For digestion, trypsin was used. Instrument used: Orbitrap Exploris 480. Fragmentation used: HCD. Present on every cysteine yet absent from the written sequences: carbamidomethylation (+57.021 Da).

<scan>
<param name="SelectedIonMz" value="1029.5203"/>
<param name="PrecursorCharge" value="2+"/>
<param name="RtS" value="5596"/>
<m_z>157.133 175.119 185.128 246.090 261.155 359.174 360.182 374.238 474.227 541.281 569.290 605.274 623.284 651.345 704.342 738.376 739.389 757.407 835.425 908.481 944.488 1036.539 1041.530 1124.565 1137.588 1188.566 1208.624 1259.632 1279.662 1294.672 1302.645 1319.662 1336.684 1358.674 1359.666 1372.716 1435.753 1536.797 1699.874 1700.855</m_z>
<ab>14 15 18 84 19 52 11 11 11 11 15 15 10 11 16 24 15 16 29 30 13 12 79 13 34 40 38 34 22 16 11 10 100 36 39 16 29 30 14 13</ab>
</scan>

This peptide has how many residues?
19 residues in total.

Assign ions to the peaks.
246.090 = b_2, 261.155 = y_2, 359.174 = b_3, 374.238 = y_3, 605.274 = b_5-H2O, 623.284 = b_5, 651.345 = y_5, 704.342 = b_6-H2O, 738.376 = y_6, 908.481 = y_8, 1036.539 = y_9, 1137.588 = y_10, 1208.624 = y_11, 1279.662 = y_12, 1302.645 = b_13-H2O, 1319.662 = y_13-NH3, 1336.684 = y_13, 1435.753 = y_14, 1536.797 = y_15, 1699.874 = y_16

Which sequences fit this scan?
1. MNIYTVGAATQGLSNYLNK 99%

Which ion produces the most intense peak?
mz=1336.684; ion=y_13; description=the last 13 residues (GAATQGLSNYLNK), charge 1+

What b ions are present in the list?
b2, b3 and b5.

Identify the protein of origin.
Phospho-sugar mutase (DWX27_08045, A0AAQ0LQ34, Bacteroides intestinalis), residues 68 to 86 (other genes whose proteins hold it: 6).